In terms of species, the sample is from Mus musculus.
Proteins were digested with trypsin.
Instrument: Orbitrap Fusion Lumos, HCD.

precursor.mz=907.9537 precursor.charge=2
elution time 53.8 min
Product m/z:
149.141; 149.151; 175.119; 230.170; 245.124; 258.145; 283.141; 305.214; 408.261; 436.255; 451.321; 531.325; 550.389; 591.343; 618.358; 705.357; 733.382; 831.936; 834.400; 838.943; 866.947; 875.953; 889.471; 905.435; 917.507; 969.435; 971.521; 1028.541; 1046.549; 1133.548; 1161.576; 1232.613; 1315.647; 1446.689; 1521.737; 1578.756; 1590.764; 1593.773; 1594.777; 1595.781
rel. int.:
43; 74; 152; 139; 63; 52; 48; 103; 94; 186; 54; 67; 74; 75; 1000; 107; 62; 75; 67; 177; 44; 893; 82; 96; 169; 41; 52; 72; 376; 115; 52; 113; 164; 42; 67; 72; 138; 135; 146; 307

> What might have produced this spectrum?
[+304.2071]-MM[+15.9949]ADEALDSGLVSR (strong, 95%)

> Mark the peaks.
y1 (175.119); y5 (531.325); y6 (618.358); y7 (733.382); y9 (917.507); y10 (1046.549); y11 (1161.576); y12 (1232.613); b1 (436.255); b6 (969.435); y2-17 (245.124); y10-18 (1028.541); y13-64 (1315.647); b4-64 (705.357); b5-64 (834.400); b6-64 (905.435); b8-64 (1133.548); a1 (408.261); p-64^2+ (875.953); int. SGL (258.145); tag ion (305.214)